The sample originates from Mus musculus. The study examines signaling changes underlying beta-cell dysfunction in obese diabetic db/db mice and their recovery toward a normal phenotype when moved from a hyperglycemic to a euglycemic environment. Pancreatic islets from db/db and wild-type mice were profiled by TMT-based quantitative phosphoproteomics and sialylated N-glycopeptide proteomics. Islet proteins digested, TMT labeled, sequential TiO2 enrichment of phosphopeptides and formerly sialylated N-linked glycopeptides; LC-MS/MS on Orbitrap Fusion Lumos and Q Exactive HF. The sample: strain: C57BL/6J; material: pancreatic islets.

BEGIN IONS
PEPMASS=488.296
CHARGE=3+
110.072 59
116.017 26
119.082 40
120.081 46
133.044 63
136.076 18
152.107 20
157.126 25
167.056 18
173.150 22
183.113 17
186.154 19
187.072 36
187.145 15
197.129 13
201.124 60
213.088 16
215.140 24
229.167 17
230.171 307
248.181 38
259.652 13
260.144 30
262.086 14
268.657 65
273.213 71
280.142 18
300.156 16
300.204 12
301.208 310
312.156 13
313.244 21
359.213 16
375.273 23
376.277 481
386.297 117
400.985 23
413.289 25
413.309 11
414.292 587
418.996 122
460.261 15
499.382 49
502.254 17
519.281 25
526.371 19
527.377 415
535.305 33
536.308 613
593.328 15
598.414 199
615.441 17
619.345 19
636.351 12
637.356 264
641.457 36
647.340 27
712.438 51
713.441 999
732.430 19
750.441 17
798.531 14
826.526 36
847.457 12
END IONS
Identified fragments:
imm(C(cam))	133.044
AN[Deamidated] internal	187.072
LT-CO internal	187.145
LT-H2O internal	197.129
LT internal	215.140
cleaved tag	230.171
y2-NH3++	260.144
TC[Carbamidomethyl] internal	262.086
y2++	268.657
a1	273.213
IAN[Deamidated] internal	300.156
b1	301.208
y1	376.277
a2	386.297
b2	414.292
a3	499.382
y2-NH3	519.281
b3	527.377
y2	536.308
b4	598.414
y3-H2O	619.345
y3	637.356
b5	713.441
y4-H2O	732.430
y4	750.441
a6	798.531
b6	826.526
y5-H2O	847.457
ID: [TMT6plex]-AIIAN[Deamidated]LTC[Carbamidomethyl]K[TMT6plex] - secure, 99%
Modified residues: a TMT 6/10/11-plex tag on the N-terminus, deamidation on N5, carbamidomethylation on C8 and a TMT 6/10/11-plex tag on K9
Elemental formula: C59[13C]8H117N13[15N]2O18S
Monoisotopic mass: 1461.8631 Da
Cleavages seen: 8 of 8
Residues whose order the peaks leave open: none